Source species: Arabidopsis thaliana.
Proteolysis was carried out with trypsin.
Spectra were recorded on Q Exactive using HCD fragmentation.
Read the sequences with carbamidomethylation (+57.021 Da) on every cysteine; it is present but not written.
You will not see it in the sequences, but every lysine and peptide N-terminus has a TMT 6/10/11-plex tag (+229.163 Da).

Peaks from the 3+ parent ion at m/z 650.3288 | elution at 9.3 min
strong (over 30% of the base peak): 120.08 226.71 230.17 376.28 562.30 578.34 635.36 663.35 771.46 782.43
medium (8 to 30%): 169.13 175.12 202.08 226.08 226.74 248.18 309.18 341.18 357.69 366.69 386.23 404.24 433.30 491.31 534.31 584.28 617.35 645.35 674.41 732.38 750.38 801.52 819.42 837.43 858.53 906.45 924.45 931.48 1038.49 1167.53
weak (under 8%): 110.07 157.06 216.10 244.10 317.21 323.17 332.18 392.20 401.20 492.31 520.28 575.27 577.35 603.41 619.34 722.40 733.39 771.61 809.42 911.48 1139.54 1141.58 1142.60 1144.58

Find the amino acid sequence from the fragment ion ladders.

In neutral form, the 3+ precursor at m/z 650.3288 has a mass of 1947.965 Da.

y series, C-terminal residue first, counted from water plus a proton (19.018):
y1 376.28: +357.26 = K(+229.16)
y2 491.31: +115.03 = D
y3 578.34: +87.03 = S
y4 635.36: +57.02 = G
y5 782.43: +147.07 = F
y6 911.48: +129.05 = E
What remains between the final y ion and the whole peptide (MH+)? 1037.49 = a gap (residues unknown)

With a proton (1.007) as the starting point, the b ladder from the N-terminus reads:
b1 317.21: +316.20 = S with the terminal +229.16
b2 404.24: +87.03 = S
b4 562.30: +158.06 = a gap that fits A + S, or G + T (order open)
b5 663.35: +101.05 = T
b6 750.38: +87.03 = S
b8 924.45: +174.07 = maybe S + S
b9 1038.49: +114.04 = N
b10 1167.53: +129.04 = E

Combined: SS<gap 158.06>TS<gap 174.07>NEFGSDK. These steps give only the mass of each gap.

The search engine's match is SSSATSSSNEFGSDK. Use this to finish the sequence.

158.06: SA, 158.069 by calculation
174.07: SS, 174.064 by calculation
Its calculated mass is 1947.943 Da, and the precursor gives 1947.965.

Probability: 0.99
Interpreted peaks: 120.08 -> Imm-F | 202.08 -> int. SN | 216.10 -> int. NE-CO | 226.08 -> int. NE-H2O | 230.17 -> intact tag | 244.10 -> int. NE | 309.18 -> y(4)-H2O²⁺ | 317.21 -> b(1) | 376.28 -> y(1) | 404.24 -> b(2) | 491.31 -> y(2) | 492.31 -> y(2)+i | 534.31 -> a(4) | 562.30 -> b(4) | 578.34 -> y(3) | 617.35 -> y(4)-H2O | 635.36 -> y(4) | 645.35 -> b(5)-H2O | 663.35 -> b(5) | 732.38 -> b(6)-H2O | 733.39 -> b(6)-H2O+i | 750.38 -> b(6) | 782.43 -> y(5) | 906.45 -> b(8)-H2O | 911.48 -> y(6) | 924.45 -> b(8) | 1038.49 -> b(9) | 1139.54 -> a(10) | 1167.53 -> b(10)